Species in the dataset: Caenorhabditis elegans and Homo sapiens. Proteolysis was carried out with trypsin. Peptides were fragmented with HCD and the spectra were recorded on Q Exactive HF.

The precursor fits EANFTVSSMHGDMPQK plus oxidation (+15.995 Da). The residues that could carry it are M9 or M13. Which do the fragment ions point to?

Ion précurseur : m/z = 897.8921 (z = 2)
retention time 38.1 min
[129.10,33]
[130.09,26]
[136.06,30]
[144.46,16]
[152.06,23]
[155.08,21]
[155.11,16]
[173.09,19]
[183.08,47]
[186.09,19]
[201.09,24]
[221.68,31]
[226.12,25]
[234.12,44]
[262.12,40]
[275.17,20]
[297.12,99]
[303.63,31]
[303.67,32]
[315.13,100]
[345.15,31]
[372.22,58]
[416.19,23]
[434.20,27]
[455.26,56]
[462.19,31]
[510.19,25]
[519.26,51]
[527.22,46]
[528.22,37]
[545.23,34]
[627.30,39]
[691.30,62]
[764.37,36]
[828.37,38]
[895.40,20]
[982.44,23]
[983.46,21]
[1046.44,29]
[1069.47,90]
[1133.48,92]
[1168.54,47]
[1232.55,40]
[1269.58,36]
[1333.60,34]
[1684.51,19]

M13 carries the modification: EANFTVSSMHGDM(ox)PQK. ion(s): y4 at 519.26, y6 at 691.30 and y7 at 828.37 | fits: M13 | does not fit: M9.

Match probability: 99%
Annotated peaks:
y1-H2O	129.10
y1-NH3	130.09
a2	173.09
b2-H2O	183.08
int. AN	186.09
b2	201.09
int. PQ	226.12
int. NF-CO	234.12
int. NF	262.12
y2	275.17
b3-H2O	297.12
b3	315.13
y3	372.22
a4	434.20
b4	462.19
y4	519.26
b5-H2O	545.23
y6	691.30
y7-CH4SO	764.37
y7	828.37
y9-CH4SO	982.44
y9	1046.44
y10	1133.48
y11-CH4SO	1168.54
y11	1232.55
y12	1333.60